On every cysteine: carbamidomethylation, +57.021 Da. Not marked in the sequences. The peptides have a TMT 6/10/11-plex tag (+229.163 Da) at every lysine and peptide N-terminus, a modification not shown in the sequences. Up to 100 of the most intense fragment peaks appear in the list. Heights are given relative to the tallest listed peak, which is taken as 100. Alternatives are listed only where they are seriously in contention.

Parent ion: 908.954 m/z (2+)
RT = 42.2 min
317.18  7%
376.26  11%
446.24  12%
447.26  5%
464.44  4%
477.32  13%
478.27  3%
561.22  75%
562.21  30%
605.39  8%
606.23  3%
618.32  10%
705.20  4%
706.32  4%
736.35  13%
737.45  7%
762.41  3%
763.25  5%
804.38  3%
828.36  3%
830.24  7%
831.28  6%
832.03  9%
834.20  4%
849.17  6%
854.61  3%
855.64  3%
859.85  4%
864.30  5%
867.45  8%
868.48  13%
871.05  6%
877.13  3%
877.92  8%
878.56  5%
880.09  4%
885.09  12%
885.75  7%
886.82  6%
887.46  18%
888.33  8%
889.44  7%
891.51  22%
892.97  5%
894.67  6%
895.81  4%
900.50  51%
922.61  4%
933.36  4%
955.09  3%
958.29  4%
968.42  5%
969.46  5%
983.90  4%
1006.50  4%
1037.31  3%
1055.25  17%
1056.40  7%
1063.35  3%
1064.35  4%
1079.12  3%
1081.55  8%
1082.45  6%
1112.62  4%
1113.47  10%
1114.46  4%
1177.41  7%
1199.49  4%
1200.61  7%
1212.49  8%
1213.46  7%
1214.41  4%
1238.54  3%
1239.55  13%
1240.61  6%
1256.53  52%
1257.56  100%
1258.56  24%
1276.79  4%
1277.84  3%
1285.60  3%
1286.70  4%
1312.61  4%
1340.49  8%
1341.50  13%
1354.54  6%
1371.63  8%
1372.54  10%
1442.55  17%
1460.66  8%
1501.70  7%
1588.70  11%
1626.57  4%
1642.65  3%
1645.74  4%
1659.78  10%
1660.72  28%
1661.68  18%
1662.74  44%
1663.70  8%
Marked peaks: 561.22 b3, 1256.53 y10, 562.21 b3 M+1, 1239.55 y10-NH3, 477.32 y2, 736.35 y4, 446.24 b2, 376.26 y1, 618.32 b4, 1081.55 b9, 867.45 y5, 1371.63 y11, 1340.49 b11, 605.39 y3, 1212.49 b10, 1213.46 b10 M+1, 737.45 y4 M+1, 317.18 b1, 1354.54 y11-NH3, 1082.45 b9 M+1, 1240.61 y10-NH3 M+1, 968.42 y6, 447.26 b2 M+1, 705.20 b5, 1064.35 b9-NH3, 1199.49 y9, 933.36 b8-NH3, 1112.62 y8, 478.27 y2 M+1, 762.41 b6, 1238.54 y10-H2O, 1063.35 b9-H2O, 606.23 y3 M+1
Proposed sequence: SEN(deam)GSGSTMMQTK (prob. 99%)
Mods: deamidation on N3
Chemical formula: C67[13C]8H127N17[15N]2O28S2
Theoretical neutral mass: 1815.8748 Da
Matched intensity: 35%
Protein match: Smoothelin (SMTN, P53814)
Protein positions: 695-707
Protein's organism: Homo sapiens
Measured neutral mass: 1815.893 Da

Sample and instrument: The specimen is from Homo sapiens. Recorded for this sample: material: formalin-fixed paraffin-embedded tumour tissue; clinical group: soft tissue sarcoma; mixed: 10 sarcoma patient samples plus pooled reference; fraction: high-pH fraction 05. For digestion, trypsin was used. These are CID spectra acquired on Orbitrap Fusion Lumos. Expect fragment mass errors of up to 0.5 m/z.